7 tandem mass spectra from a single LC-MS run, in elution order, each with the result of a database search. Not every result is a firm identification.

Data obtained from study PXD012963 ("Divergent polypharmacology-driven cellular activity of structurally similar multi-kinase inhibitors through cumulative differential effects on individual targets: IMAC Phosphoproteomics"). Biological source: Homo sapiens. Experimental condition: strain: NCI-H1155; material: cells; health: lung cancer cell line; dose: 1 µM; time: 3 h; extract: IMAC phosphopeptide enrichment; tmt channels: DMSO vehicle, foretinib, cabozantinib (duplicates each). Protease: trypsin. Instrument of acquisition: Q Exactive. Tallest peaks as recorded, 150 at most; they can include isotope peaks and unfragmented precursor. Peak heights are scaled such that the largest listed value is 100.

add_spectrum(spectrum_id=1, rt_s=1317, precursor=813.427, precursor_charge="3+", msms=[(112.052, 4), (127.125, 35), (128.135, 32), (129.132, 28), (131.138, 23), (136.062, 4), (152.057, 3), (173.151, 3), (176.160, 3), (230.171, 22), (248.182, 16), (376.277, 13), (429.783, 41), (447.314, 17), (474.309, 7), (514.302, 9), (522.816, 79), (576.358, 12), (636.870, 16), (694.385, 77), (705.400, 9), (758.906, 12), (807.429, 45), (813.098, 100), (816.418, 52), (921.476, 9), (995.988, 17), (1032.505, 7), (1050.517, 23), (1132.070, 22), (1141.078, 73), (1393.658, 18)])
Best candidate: (+229.16)-RK(+229.16)DADVEDEDTEEAK(+229.16) as its M+1 isotope (confident, 99%)
Mods: a TMT 6/10/11-plex tag on the N-terminus, a TMT 6/10/11-plex tag on K2 and a TMT 6/10/11-plex tag on K15
Formula: C93[13C]12H172N23[15N]3O39
Calculated monoisotopic mass: 2436.2589 Da
Bonds covered: 10 of 14
Fragment assignments: reporter at 127.125; reporter at 128.135; reporter at 129.132; reporter at 131.138; cleaved tag at 230.171; y1 at 376.277; b3²⁺ at 429.783; y2 at 447.314; b5-NH3²⁺ at 514.302; b5²⁺ at 522.816; y3 at 576.358; b7²⁺ at 636.870; b8²⁺ at 694.385; y4 at 705.400; b9²⁺ at 758.906; precursor³⁺ at 813.098; b10²⁺ at 816.418; y6 at 921.476; b13²⁺ at 995.988; y7-H2O at 1032.505; y7 at 1050.517; y10 at 1393.658

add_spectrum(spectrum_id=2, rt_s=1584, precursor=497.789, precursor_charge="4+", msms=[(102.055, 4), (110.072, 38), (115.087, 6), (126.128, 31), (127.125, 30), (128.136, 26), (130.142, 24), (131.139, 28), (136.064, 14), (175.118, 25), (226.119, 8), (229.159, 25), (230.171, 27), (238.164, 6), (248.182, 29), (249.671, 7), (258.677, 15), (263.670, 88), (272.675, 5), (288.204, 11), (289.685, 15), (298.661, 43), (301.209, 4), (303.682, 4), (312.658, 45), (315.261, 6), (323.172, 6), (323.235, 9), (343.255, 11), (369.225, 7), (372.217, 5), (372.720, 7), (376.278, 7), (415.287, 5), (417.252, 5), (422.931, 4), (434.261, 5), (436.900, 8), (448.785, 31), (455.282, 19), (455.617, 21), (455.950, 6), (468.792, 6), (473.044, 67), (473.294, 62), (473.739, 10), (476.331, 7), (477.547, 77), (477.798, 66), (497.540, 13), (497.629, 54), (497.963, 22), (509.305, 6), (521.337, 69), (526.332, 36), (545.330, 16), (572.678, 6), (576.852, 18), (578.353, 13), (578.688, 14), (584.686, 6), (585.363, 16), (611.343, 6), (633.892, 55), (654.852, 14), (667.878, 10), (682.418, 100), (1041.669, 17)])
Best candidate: (+229.16)-ARS(+79.97)PPQPLGELK(+229.16)R as its M+1 isotope (confident, 99%)
Mods: a TMT 6/10/11-plex tag on the N-terminus, phosphorylation on S3 and a TMT 6/10/11-plex tag on K12
Formula: C79[13C]8H150N23[15N]2O25P
Calculated monoisotopic mass: 1986.1181 Da
Bonds covered: 8 of 12
Fragment assignments: imm. E at 102.055; reporter at 126.128; reporter at 127.125; reporter at 128.136; reporter at 130.142; reporter at 131.139; y1 at 175.118; internal-PQ at 226.119; b2²⁺ at 229.159; cleaved tag at 230.171; b3-H3PO4²⁺ at 263.670; b1 at 301.209; b3²⁺ at 312.658; internal-PPQ at 323.172; y3²⁺ at 323.235; y9³⁺ at 422.931; y10³⁺ at 455.282; y10³⁺ 13C at 455.617; y10³⁺ 13C2 at 455.950; precursor-H3PO4⁴⁺ at 473.044; precursor-H3PO4⁴⁺ 13C at 473.294; b6²⁺ at 473.739; precursor⁴⁺ at 497.540; y7²⁺ at 521.337; b3-H3PO4 at 526.332; y8-NH3²⁺ at 576.852; y8²⁺ at 585.363; y9²⁺ at 633.892; y10²⁺ at 682.418; y7 at 1041.669

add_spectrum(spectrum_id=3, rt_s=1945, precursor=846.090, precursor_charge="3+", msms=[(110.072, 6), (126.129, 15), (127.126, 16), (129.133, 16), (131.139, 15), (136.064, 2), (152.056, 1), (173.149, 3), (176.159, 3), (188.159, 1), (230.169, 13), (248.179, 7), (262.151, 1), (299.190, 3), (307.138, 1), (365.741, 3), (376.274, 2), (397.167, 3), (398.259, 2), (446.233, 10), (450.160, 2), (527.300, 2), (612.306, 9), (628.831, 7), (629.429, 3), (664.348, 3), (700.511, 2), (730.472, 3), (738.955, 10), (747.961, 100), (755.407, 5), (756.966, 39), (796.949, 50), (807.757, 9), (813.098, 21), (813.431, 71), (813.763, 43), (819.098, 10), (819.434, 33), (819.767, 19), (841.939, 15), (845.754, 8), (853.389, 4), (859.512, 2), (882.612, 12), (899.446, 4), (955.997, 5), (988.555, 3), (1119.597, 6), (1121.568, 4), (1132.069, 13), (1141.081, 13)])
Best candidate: (+229.16)-S(+79.97)VELDLNQAHMEETPK(+229.16)R as its M+1 isotope (confident, 99%)
Mods: a TMT 6/10/11-plex tag on the N-terminus, phosphorylation on S1 and a TMT 6/10/11-plex tag on K16
Formula: C99[13C]8H178N27[15N]2O37PS
Calculated monoisotopic mass: 2534.2606 Da
Bonds covered: 11 of 16
Fragment assignments: imm. H at 110.072; reporter at 126.129; reporter at 127.126; reporter at 129.133; reporter at 131.139; cleaved tag at 230.169; y4²⁺ at 365.741; b1 at 397.167; b2-H3PO4 at 398.259; b3-H3PO4 at 527.300; y8²⁺ at 628.831; y3 at 629.429; y9²⁺ at 664.348; y4 at 730.472; b5-H3PO4 at 755.407; precursor-H3PO4³⁺ at 813.098; precursor-H3PO4³⁺ 13C at 813.431; precursor-H3PO4³⁺ 13C2 at 813.763; y12²⁺ at 841.939; precursor³⁺ at 845.754; b5 at 853.389; y5 at 859.512; y13²⁺ at 899.446; y14²⁺ at 955.997; y6 at 988.555; y7 at 1119.597

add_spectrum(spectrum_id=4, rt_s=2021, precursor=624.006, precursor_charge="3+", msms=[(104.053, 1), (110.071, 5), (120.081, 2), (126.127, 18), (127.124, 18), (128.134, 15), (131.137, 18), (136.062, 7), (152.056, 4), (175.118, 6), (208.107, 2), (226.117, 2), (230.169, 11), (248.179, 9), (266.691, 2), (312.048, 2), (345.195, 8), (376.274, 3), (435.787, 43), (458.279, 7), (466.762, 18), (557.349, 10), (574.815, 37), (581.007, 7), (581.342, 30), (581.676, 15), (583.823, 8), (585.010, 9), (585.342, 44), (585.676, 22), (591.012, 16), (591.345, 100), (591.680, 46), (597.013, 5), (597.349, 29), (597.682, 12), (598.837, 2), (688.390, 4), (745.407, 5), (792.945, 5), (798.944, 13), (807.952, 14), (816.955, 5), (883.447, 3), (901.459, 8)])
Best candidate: (+229.16)-DLVMGSS(+79.97)PQLK(+229.16)R as its M+1 isotope (likely, 80%) / (+229.16)-DLVMGS(+79.97)SPQLK(+229.16)R as its M+1 isotope (unlikely, 15%)
Positional isomers that this scan does not fully resolve.
Fragment assignments (top candidate): imm. M at 104.053; reporter at 126.127; reporter at 127.124; reporter at 128.134; reporter at 131.137; y1 at 175.118; cleaved tag at 230.169; y2²⁺ at 266.691; b1 at 345.195; y5²⁺ at 435.787; b2 at 458.279; b3 at 557.349; precursor-H3PO4³⁺ at 591.012; precursor-H3PO4³⁺ 13C at 591.345; precursor-H3PO4³⁺ 13C2 at 591.680; b4 at 688.390; b5 at 745.407; b7-H3PO4 at 901.459

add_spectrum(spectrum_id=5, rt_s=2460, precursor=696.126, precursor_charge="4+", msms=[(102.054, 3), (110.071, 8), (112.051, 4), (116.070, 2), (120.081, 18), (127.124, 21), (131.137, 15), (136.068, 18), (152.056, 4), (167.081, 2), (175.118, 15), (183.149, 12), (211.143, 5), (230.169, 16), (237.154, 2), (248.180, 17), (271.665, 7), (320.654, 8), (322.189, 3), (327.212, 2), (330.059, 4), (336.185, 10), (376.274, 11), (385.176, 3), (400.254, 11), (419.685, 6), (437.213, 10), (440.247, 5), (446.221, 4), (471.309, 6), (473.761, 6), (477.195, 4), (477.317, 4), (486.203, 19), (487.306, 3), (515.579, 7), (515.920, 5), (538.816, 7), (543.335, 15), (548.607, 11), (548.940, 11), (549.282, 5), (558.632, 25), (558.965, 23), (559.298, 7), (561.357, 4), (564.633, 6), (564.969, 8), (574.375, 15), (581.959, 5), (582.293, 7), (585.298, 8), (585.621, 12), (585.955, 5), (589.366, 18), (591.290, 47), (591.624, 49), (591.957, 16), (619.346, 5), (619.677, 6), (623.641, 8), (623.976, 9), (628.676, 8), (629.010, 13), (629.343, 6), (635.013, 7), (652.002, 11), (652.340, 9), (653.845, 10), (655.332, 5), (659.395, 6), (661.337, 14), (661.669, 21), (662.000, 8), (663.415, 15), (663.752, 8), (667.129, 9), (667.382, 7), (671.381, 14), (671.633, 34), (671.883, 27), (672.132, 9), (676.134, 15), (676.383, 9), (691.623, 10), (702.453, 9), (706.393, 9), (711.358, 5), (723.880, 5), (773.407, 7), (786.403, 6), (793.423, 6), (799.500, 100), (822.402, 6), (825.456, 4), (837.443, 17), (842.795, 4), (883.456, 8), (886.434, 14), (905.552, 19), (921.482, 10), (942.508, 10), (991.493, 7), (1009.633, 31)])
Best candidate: (+229.16)-SRS(+79.97)ESDSEK(+229.16)VQPLPISTIIR as its M+1 isotope (likely, 65%) / (+229.16)-S(+79.97)RSESDSEK(+229.16)VQPLPISTIIR as its M+1 isotope (unlikely, 30%)
Positional isomers that this scan does not fully resolve.
Fragment assignments (top candidate): imm. E at 102.054; reporter at 127.124; reporter at 131.137; y1 at 175.118; internal-PL-CO at 183.149; internal-PL at 211.143; cleaved tag at 230.169; b2²⁺ at 237.154; b3-H3PO4²⁺ at 271.665; b3²⁺ at 320.654; b4-H3PO4²⁺ at 336.185; b4²⁺ at 385.176; y7²⁺ at 400.254; b5-H2O²⁺ at 419.685; b6-H3PO4²⁺ at 437.213; b6-H2O²⁺ at 477.195; b6²⁺ at 486.203; internal-EK(+229.16) at 487.306; b9³⁺ at 515.579; b10³⁺ at 548.607; b10³⁺ 13C at 548.940; y5 at 589.366; b11³⁺ at 591.290; b11³⁺ 13C at 591.624; b11³⁺ 13C2 at 591.957; b12³⁺ at 623.641; b12³⁺ 13C at 623.976; b13³⁺ at 661.337; b13³⁺ 13C at 661.669; b13³⁺ 13C2 at 662.000; y16³⁺ at 671.381; precursor-NH3⁴⁺ at 691.623; y6 at 702.453; b9-H3PO4²⁺ at 723.880; b10-H3PO4²⁺ at 773.407; y7 at 799.500; b10²⁺ at 822.402; b11-H3PO4²⁺ at 837.443; b11²⁺ at 886.434; y14²⁺ at 905.552; b13-H3PO4²⁺ at 942.508; b13²⁺ at 991.493; y9 at 1009.633

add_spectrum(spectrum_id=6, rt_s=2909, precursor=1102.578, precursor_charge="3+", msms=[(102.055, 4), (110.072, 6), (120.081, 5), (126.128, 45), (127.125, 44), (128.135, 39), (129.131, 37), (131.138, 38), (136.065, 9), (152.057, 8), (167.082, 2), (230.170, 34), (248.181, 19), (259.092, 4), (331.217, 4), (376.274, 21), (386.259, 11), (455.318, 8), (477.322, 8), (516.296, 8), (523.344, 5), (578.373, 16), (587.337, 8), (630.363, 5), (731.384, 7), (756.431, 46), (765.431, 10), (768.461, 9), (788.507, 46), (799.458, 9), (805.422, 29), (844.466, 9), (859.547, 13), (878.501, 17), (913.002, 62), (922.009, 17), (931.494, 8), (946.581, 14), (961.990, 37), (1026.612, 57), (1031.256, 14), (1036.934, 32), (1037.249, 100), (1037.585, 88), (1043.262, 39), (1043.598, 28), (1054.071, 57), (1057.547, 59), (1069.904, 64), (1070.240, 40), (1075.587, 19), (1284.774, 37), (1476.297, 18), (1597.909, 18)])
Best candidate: (+229.16)-TGQAGSLSGS(+79.97)PK(+229.16)PFS(+79.97)PQLSAPITTK(+229.16) as its M+1 isotope (probable, 95%)
Mods: a TMT 6/10/11-plex tag on the N-terminus, phosphorylation on S10, a TMT 6/10/11-plex tag on K12, phosphorylation on S15 and a TMT 6/10/11-plex tag on K25
Formula: C132[13C]12H239N32[15N]3O48P2
Calculated monoisotopic mass: 3303.7126 Da
Bonds covered: 15 of 24
Fragment assignments: imm. F at 120.081; reporter at 126.128; reporter at 127.125; reporter at 128.135; reporter at 129.131; reporter at 131.138; cleaved tag at 230.170; b1 at 331.217; y1 at 376.274; internal-PK(+229.16) at 455.318; y2 at 477.322; b3 at 516.296; y3 at 578.373; b4 at 587.337; b6 at 731.384; b12-H3PO4²⁺ at 756.431; y5 at 788.507; y13-H3PO4²⁺ at 799.458; b12²⁺ at 805.422; b7 at 844.466; y6 at 859.547; b14-H3PO4²⁺ at 878.501; b8 at 931.494; y7 at 946.581; b15-H3PO4²⁺ at 961.990; y15-H3PO4²⁺ at 1026.612; b10-H3PO4 at 1057.547; y15²⁺ at 1075.587; y10 at 1284.774; y13-H3PO4 at 1597.909

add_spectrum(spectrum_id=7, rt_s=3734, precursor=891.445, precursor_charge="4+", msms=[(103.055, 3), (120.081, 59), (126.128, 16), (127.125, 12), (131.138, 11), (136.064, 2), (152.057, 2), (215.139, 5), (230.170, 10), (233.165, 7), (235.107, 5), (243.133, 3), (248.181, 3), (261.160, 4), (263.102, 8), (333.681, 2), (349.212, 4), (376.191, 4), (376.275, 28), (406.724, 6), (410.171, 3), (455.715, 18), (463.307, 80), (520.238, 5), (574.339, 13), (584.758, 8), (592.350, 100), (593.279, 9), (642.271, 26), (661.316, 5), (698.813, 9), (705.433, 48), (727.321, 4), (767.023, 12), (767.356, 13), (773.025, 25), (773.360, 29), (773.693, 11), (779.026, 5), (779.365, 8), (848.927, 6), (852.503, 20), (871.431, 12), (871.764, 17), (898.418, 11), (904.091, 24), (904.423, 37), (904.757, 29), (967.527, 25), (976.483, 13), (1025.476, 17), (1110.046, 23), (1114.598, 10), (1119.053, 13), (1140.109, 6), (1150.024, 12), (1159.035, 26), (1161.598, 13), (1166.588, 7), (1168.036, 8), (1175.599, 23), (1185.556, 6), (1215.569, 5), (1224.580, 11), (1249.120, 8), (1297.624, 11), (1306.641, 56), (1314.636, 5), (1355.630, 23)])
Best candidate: (+229.16)-IRS(+79.97)EDEEDLGNARPSAPSTLFDFLESK(+229.16) as its M+1 isotope (confident, 99%)
Mods: a TMT 6/10/11-plex tag on the N-terminus, phosphorylation on S3 and a TMT 6/10/11-plex tag on K27
Formula: C146[13C]8H244N37[15N]2O55P
Calculated monoisotopic mass: 3560.7442 Da
Bonds covered: 16 of 26
Fragment assignments: imm. F at 120.081; reporter at 126.128; reporter at 127.125; reporter at 131.138; internal-TL at 215.139; cleaved tag at 230.170; internal-LF-CO at 233.165; internal-FD-CO at 235.107; internal-LE at 243.133; internal-LF at 261.160; internal-FD at 263.102; b3²⁺ at 333.681; b4-H3PO4²⁺ at 349.212; y1 at 376.275; b5-H3PO4²⁺ at 406.724; internal-FDF at 410.171; b5²⁺ at 455.715; y2 at 463.307; b6²⁺ at 520.238; y3-H2O at 574.339; b7²⁺ at 584.758; y3 at 592.350; b8-H3PO4²⁺ at 593.279; b8²⁺ at 642.271; internal-PSTLFD at 661.316; b9²⁺ at 698.813; y4 at 705.433; b10²⁺ at 727.321; b19³⁺ at 779.026; b19³⁺ 13C at 779.365; b13-H3PO4²⁺ at 848.927; y5 at 852.503; b22³⁺ at 904.091; b22³⁺ 13C at 904.423; b22³⁺ 13C2 at 904.757; y6 at 967.527; b16-H3PO4²⁺ at 976.483; b16²⁺ at 1025.476; y7 at 1114.598; b19-H3PO4²⁺ at 1119.053; y19²⁺ at 1140.109; b19-H2O²⁺ at 1159.035; b19²⁺ at 1168.036; b20-H3PO4²⁺ at 1175.599; b8-H3PO4 at 1185.556; b20-H2O²⁺ at 1215.569; b20²⁺ at 1224.580; b21-H3PO4²⁺ at 1249.120; b22-H3PO4²⁺ at 1306.641; b22²⁺ at 1355.630